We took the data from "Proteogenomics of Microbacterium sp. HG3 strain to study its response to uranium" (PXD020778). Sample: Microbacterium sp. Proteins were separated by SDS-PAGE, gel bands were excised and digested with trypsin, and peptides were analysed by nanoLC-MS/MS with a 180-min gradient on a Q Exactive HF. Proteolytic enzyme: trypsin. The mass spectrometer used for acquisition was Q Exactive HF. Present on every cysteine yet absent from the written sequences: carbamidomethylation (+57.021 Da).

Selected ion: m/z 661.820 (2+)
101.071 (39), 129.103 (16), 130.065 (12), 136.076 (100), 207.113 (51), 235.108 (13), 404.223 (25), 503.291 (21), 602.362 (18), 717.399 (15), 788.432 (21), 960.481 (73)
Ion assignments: 136.076 Y immonium, 960.481 y10, 207.113 a2, 101.071 Q immonium, 404.223 y4, 503.291 y5, 788.432 y8, 602.362 y6, 717.399 y7, 235.108 b2
Match: YAQGDADVVAASR (99%)
Mods: none
Theoretical neutral mass: 1321.6262 Da
Cleavages seen: 7 of 12
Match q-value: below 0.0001
Neutral mass: 1321.625 Da
Residues the ladder does not order: Y1-A2, G4-D5, A10-R13